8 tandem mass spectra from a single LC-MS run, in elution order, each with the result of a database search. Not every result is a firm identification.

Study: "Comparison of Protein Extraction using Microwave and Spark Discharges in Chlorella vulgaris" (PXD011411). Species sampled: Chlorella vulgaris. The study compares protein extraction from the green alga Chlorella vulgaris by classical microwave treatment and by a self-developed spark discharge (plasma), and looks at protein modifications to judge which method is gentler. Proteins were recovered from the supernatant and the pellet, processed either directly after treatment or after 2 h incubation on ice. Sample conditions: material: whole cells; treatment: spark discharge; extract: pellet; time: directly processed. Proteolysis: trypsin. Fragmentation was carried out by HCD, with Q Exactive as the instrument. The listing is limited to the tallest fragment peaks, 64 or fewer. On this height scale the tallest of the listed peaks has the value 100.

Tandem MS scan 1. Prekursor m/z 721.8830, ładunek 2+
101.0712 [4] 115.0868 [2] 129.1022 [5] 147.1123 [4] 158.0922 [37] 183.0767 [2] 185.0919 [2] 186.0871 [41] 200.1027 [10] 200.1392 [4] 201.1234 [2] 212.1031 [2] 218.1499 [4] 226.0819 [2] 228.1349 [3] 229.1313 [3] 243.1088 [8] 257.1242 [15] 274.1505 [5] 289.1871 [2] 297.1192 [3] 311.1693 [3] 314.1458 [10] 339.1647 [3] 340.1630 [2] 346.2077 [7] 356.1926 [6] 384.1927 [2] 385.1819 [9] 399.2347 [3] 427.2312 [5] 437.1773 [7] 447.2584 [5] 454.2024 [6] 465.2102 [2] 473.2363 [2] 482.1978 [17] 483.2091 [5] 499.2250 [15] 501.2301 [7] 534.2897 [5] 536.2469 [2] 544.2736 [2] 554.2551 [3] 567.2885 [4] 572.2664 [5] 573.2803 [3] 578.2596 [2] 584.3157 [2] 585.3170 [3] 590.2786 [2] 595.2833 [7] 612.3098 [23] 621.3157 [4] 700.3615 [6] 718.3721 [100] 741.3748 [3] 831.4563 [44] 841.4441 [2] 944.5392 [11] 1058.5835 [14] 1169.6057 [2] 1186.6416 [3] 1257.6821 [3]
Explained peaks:
- y_1, 147.1123
- y_2, 218.1499
- y_3, 289.1871
- y_4, 346.2077
- y_5, 447.2584
- y_6, 534.2897
- y_7, 621.3157
- y_8, 718.3721
- y_9, 831.4563
- y_10, 944.5392
- y_11, 1058.5835
- y_12, 1186.6416
- y_13, 1257.6821
- b_2, 186.0871
- b_3, 257.1242
- b_4, 385.1819
- b_5, 499.2250
- b_6, 612.3098
- y_1-H2O, 129.1022
- y_2-H2O, 200.1392
- y_2-NH3, 201.1234
- y_8-H2O, 700.3615
- y_12-NH3, 1169.6057
- y_12-NH3 2+, 585.3170
- b_5-NH3, 482.1978
- b_6-NH3, 595.2833
- a_2, 158.0922
- a_3, 229.1313
- a_6, 584.3157
- int(PS), 185.0919
- int(AQ), 200.1027
- int(NI), 228.1349
- int(QN), 243.1088
- int(AQN), 314.1458
- int(QNI), 356.1926
- int(AQNI), 427.2312
- int(PSSTGA), 501.2301
- imm Q, 101.0712
Sequence: (cam)-GAAQNIIPSSTGAAK
Posterior probability: 0.70

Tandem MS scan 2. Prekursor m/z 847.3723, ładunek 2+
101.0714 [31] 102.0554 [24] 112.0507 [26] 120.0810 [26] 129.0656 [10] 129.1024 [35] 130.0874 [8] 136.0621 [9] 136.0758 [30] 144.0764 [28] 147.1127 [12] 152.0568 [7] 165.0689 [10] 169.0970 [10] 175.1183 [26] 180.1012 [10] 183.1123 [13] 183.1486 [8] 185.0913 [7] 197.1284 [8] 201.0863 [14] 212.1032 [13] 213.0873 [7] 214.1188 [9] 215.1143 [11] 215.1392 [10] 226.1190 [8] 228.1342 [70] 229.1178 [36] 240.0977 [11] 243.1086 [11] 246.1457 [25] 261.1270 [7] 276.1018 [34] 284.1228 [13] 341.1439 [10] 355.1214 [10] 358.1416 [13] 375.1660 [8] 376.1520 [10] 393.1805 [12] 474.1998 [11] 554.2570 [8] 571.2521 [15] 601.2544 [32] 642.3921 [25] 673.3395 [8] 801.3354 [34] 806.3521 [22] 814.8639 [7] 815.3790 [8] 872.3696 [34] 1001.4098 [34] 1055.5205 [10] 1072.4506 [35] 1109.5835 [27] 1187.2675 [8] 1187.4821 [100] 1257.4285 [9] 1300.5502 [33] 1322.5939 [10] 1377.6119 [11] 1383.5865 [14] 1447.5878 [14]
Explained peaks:
- y_2, 246.1457
- y_3, 393.1805
- b_5, 601.2544
- b_7, 801.3354
- b_8, 872.3696
- b_9, 1001.4098
- b_10, 1072.4506
- b_11, 1187.4821
- b_12, 1300.5502
- b_13, 1447.5878
- y_2-H2O, 228.1342
- y_2-NH3, 229.1178
- y_3-H2O, 375.1660
- y_3-NH3, 376.1520
- imm Q, 101.0714
- imm E, 102.0554
Sequence: REEADAEAEADLM(ox)QV with an M+1 precursor
Posterior probability: 0.99
Source protein: Pre-mRNA-splicing factor SPF27 (D9Q98_007476, A0A9D4YVM9)
Protein's organism: Chlorella vulgaris

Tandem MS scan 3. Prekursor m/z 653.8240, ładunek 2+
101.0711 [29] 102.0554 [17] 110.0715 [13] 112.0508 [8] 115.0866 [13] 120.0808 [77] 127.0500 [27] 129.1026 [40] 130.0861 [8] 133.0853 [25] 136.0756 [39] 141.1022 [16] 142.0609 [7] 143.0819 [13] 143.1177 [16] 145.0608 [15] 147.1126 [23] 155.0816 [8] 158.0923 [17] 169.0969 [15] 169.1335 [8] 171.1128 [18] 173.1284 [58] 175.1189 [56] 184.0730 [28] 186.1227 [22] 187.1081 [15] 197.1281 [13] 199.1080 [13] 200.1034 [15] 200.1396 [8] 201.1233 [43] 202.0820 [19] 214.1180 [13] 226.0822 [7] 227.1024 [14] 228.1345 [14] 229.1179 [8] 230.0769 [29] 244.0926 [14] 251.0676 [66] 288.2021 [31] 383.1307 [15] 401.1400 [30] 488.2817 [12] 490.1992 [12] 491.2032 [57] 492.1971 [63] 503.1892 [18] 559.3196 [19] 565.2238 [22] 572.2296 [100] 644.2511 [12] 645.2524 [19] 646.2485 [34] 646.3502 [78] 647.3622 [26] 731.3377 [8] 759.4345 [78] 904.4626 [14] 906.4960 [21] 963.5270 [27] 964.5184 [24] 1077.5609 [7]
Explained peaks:
- y_1, 175.1189
- y_2, 288.2021
- y_4, 488.2817
- y_5, 559.3196
- y_6, 646.3502
- y_7, 759.4345
- y_8, 906.4960
- y_9, 963.5270
- y_10, 1077.5609
- b_2, 230.0769
- b_4, 401.1400
- y_1-NH3, 158.0923
- b_4-H2O, 383.1307
- a_1, 145.0608
- a_2, 202.0820
- imm E, 102.0554
- imm F, 120.0808
Sequence: (cam)-DGNGFISAAELR
Posterior probability: 0.45
Other candidates: D(cam)GNGFISAAELR, 0.20
The fragments leave the site open.

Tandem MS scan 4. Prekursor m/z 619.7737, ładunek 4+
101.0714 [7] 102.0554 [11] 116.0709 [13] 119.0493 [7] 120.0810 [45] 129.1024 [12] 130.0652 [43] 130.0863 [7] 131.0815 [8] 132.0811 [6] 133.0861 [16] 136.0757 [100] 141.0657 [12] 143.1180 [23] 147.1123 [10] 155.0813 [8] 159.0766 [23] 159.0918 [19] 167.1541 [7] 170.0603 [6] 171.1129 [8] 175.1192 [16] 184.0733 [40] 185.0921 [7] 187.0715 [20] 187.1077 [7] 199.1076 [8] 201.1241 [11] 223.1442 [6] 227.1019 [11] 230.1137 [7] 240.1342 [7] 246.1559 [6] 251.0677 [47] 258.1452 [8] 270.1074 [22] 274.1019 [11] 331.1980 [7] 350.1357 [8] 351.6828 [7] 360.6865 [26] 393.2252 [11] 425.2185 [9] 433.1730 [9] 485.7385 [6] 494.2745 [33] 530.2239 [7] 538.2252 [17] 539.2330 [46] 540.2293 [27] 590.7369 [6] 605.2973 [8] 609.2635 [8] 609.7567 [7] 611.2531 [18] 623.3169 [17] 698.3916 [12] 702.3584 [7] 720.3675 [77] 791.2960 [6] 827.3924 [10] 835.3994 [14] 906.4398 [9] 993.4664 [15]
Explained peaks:
- y_1, 175.1192
- y_2, 246.1559
- y_3, 393.2252
- y_4, 494.2745
- y_5, 623.3169
- y_6, 720.3675
- y_6 2+, 360.6865
- y_7, 835.3994
- y_8, 906.4398
- y_9, 993.4664
- b_2, 187.0715
- b_3, 350.1357
- y_6-H2O, 702.3584
- y_6-H2O 2+, 351.6828
- a_2, 159.0766
- int(GL-CO), 143.1180
- int(PG), 155.0813
- int(GL), 171.1129
- int(PE-CO), 199.1076
- int(LS), 201.1241
- int(PE), 227.1019
- int(TAG), 230.1137
- int(GLS-H2O), 240.1342
- int(GLS), 258.1452
- int(PGD), 270.1074
- int(SAD), 274.1019
- int(YPGD), 433.1730
- imm E, 102.0554
- imm F, 120.0810
- imm Y, 136.0757
- imm W, 159.0918
Sequence: GEYPGDYGWDTAGLSADPETFAR with an M+1 precursor
Posterior probability: 0.99
Source protein: Chlorophyll a-b binding protein, chloroplastic (D9Q98_001761, A0A9D4Z099)
Protein's organism: Chlorella vulgaris

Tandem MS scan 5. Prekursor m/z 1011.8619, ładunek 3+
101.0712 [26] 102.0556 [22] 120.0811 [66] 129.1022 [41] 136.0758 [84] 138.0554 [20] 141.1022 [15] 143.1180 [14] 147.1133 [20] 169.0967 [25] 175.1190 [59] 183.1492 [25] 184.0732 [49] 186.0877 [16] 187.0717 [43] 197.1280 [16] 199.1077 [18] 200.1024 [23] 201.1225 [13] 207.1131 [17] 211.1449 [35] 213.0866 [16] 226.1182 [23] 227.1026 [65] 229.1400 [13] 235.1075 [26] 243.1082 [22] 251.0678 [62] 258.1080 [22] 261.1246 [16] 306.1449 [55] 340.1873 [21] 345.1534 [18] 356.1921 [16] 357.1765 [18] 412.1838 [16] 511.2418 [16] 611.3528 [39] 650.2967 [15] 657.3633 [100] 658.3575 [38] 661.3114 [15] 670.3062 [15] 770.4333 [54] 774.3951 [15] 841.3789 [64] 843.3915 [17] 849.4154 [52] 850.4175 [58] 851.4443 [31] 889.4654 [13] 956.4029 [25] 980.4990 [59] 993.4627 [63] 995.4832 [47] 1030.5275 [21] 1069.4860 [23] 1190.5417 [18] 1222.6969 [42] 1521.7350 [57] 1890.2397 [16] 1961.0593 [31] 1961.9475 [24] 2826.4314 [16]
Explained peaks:
- y_1, 175.1190
- y_7, 841.3789
- y_8, 956.4029
- y_9, 1069.4860
- y_13, 1521.7350
- y_17 2+, 980.4990
- b_2, 235.1075
- b_3, 306.1449
- y_7-H2O 2+, 412.1838
- b_9-NH3, 843.3915
- a_2, 207.1131
- int(NAG), 243.1082
- int(PEI), 340.1873
- int(NAGL), 356.1921
- imm Q, 101.0712
- imm E, 102.0556
- imm Y, 136.0758
Sequence: YAAIAQNAGLVPIVEPEILLDGEHDIDR with an M+2 precursor
Posterior probability: 0.75
Other candidates: YAAIAQN(deam)AGLVPIVEPEILLDGEHDIDR with an M+1 precursor, 0.10
Either deamidation, or the instrument picked a heavier isotope.
Source protein: Fructose-bisphosphate aldolase (D9Q98_002570, A0A9D4TTS5)
Protein's organism: Chlorella vulgaris

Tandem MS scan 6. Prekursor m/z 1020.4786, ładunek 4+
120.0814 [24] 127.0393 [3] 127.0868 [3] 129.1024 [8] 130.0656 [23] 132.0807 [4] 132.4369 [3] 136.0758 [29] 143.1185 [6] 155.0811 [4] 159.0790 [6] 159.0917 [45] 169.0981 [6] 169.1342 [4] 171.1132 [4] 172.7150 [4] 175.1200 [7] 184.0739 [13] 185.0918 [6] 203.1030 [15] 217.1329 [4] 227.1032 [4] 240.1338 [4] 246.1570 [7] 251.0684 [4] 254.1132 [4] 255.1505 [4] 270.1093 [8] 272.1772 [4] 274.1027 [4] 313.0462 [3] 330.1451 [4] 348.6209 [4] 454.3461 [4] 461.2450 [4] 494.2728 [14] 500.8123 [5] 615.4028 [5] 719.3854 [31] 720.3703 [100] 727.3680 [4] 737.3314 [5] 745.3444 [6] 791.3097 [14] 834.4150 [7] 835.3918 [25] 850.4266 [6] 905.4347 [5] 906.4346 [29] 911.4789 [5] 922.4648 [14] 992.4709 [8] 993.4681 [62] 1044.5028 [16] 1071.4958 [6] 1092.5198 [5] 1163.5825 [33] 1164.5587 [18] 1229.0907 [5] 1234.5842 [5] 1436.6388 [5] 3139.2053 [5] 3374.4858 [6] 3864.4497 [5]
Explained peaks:
- y_1, 175.1200
- y_2, 246.1570
- y_4, 494.2728
- y_6, 720.3703
- y_7, 835.3918
- y_8, 906.4346
- y_9, 993.4681
- y_11, 1163.5825
- b_10, 1044.5028
- a_2, 272.1772
- int(GP-CO), 127.0868
- int(LG-CO), 143.1185
- int(GP), 155.0811
- int(LG), 171.1132
- int(PS), 185.0918
- int(PE), 227.1032
- int(PGD), 270.1093
- int(SEG), 274.1027
- imm F, 120.0814
- imm Y, 136.0758
- imm W, 159.0917
Sequence: WLGPFSEGAVPSYLKGEFPGDYGWDSAGLSADPETFAR with an M+2 precursor
Posterior probability: 0.90
Source protein: Chlorophyll a-b binding protein, chloroplastic (D9Q98_002614, A0A9D4YZI8)
Protein's organism: Chlorella vulgaris

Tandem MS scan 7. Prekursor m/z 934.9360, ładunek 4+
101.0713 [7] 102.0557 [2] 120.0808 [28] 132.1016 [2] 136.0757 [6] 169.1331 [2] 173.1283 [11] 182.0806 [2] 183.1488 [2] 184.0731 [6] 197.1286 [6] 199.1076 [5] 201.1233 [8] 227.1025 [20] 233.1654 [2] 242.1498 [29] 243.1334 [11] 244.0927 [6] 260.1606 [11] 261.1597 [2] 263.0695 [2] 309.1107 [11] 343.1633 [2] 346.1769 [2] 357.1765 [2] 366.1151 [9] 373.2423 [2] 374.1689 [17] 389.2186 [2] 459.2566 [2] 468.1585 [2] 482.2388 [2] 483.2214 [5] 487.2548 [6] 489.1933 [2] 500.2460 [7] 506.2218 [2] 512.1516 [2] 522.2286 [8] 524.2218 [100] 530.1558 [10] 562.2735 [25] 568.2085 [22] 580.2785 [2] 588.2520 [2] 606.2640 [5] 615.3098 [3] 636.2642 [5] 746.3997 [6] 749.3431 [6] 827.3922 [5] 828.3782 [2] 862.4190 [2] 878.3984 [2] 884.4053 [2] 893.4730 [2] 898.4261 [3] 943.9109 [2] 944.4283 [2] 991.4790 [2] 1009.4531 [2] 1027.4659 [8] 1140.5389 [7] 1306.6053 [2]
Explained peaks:
- y_1, 132.1016
- y_2, 260.1606
- y_3, 373.2423
- y_6, 746.3997
- y_7, 893.4730
- b_2, 201.1233
- b_5, 500.2460
- b_8, 827.3922
- b_9, 898.4261
- b_10, 1027.4659
- b_11, 1140.5389
- y_2-H2O, 242.1498
- y_2-NH3, 243.1334
- y_8-NH3, 991.4790
- b_5-H2O, 482.2388
- b_5-NH3, 483.2214
- b_6-NH3, 580.2785
- b_10-H2O, 1009.4531
- a_2, 173.1283
- int(ADG), 244.0927
- int(NEV), 343.1633
- int(LQD), 357.1765
- int(FPE), 374.1689
- int(FIQ), 389.2186
- int(PEFI), 487.2548
- int(DFPE), 489.1933
- int(PEFIQ), 615.3098
- imm Q, 101.0713
- imm E, 102.0557
- imm F, 120.0808
Sequence: SLGQNPTEAELQDM(ox)INEVDADGNGTIDFPEFIQL
Posterior probability: 0.90
Source protein: Calmodulin (D9Q98_005101, A0A9D4TNT3)
Protein's organism: Chlorella vulgaris

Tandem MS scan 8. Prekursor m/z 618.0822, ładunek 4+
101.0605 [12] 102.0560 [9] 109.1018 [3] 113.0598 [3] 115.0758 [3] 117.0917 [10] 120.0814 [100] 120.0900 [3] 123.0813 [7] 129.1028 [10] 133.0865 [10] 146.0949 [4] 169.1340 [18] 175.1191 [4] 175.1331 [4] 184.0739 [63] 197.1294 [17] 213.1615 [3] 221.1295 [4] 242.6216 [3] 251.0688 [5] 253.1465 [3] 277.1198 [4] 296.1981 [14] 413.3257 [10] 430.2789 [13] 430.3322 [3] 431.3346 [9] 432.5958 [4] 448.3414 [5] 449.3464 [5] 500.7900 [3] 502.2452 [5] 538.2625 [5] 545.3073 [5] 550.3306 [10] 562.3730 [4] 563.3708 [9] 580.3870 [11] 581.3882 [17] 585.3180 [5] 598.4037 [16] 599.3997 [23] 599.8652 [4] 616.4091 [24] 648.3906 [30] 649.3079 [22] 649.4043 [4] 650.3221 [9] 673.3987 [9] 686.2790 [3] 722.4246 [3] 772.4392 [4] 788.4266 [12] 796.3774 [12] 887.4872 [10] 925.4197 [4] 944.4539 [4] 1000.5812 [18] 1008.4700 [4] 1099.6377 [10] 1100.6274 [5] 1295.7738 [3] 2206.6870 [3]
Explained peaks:
- y_1, 175.1191
- y_4, 430.2789
- y_5, 545.3073
- y_6, 673.3987
- y_7, 788.4266
- y_8, 887.4872
- y_9, 1000.5812
- y_9 2+, 500.7900
- y_10, 1099.6377
- y_10 2+, 550.3306
- y_11 2+, 599.8652
- y_12, 1295.7738
- y_12 2+, 648.3906
- y_12 3+, 432.5958
- y_14 2+, 772.4392
- b_4, 502.2452
- b_5, 649.3079
- b_6, 796.3774
- b_7, 925.4197
- b_4-H2O 2+, 242.6216
- b_5-CH4SO, 585.3180
- b_8-H2O, 1008.4700
- int(PV-CO), 169.1340
- int(PV), 197.1294
- int(VL), 213.1615
- int(FE), 277.1198
- int(PVV), 296.1981
- imm E, 102.0560
- imm F, 120.0814
Sequence: RM(ox)PTFFETFPVVLVDKDGVVR with an M+1 precursor
Posterior probability: 0.98